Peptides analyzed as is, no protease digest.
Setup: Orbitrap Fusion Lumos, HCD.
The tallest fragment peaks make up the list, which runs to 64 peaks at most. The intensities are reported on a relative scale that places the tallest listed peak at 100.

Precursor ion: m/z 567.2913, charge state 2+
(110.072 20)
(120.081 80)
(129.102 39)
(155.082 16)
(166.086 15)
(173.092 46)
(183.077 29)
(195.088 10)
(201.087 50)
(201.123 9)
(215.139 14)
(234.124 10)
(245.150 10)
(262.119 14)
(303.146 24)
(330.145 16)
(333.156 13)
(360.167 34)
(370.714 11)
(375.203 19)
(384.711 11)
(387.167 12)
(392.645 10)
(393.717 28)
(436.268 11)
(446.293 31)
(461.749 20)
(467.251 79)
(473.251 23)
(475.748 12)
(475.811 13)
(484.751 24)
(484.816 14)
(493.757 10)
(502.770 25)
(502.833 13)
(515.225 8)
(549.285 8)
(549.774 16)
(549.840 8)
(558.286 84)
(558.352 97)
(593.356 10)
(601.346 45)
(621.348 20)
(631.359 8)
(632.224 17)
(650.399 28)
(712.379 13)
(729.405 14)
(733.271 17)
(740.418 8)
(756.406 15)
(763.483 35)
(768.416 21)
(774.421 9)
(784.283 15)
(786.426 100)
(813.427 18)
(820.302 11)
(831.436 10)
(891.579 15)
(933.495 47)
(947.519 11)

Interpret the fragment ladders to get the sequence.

The precursor ion (m/z 567.2913, charge 2+) has a neutral mass of 1132.568 Da.

y-ion ladder, read starting at the C-terminus, from H2O plus a proton (19.018):
y1 166.086: +147.068 = F
y2 303.146: +137.060 = H
y3 360.167: +57.021 = G
y4 473.251: +113.084 = L/I
y5 601.346: +128.095 = K
y6 729.405: +128.059 = Q
y7 786.426: +57.021 = G
y8 933.495: +147.069 = F
Spacing between the final y ion and MH+: 200.08 = a gap (could be A + E, or C + P, in either order)

Take a proton (1.007) as the start and read the b series from the N-terminus:
b2 201.087: +200.080 = a gap (could be A + E, or C + P, in either order)
b 774.421: +573.334 = a gap, left open
b 831.436: +57.015 = G
The whole peptide (MH+ - H2O) lies 284.13 above the last b ion, matching a gap (could be F + H, in either order)

So far the sequence reads (200.080 Da)FGQKLGHF, with masses in place of the unread parts. Read L as L or I.

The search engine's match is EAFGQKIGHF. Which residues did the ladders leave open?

- EA: calculated 200.080, observed 200.080
Its calculated mass is 1132.567 Da, and the precursor gives 1132.568.

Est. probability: 99%
What each peak is: 166.086: y1 | 303.146: y2 | 360.167: y3 | 473.251: y4 | 601.346: y5 | 729.405: y6 | 786.426: y7 | 393.717: y7++ | 933.495: y8 | 467.251: y8++ | 502.770: y9++ | 201.087: b2 | 774.421: b7 | 831.436: b8 | 484.751: b9++ | 712.379: y6-NH3 | 183.077: b2-H2O | 330.145: b3-H2O | 387.167: b4-H2O | 515.225: b5-H2O | 756.406: b7-H2O | 813.427: b8-H2O | 475.748: b9-H2O++ | 173.092: a2 | 558.286: precursor-H2O++ | 195.088: int GH | 333.156: int FGQ | 436.268: int KIGH | 110.072: immonium H | 120.081: immonium F